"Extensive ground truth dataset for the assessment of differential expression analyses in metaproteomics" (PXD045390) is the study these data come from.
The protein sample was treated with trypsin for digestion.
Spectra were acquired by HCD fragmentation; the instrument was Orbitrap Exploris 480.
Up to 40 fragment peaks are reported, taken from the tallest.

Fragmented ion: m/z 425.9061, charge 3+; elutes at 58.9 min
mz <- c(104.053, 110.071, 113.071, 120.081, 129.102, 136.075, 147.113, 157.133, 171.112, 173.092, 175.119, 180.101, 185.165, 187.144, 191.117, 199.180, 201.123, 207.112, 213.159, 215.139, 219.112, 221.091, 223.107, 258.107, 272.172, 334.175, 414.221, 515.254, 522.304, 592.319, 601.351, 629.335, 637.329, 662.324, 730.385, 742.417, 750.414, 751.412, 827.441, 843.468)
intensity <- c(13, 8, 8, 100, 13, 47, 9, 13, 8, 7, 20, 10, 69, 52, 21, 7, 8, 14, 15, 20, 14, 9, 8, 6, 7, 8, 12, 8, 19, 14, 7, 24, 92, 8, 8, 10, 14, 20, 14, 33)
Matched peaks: 147.113 y1 +K, 180.101 y3^2+ +PD, 629.335 y5 +NR, 742.417 y6 +I, 843.468 y7 +T, 219.112 b2 +FA, 129.102 y1-18, 191.117 a2, 120.081 Imm-F
Best match: FATITINRPDK
Confidence: 99%
Formula: C57H94N16O17
Calculated mass: 1274.6983 Da
Explained intensity: 29%
Bond coverage: 6 of 10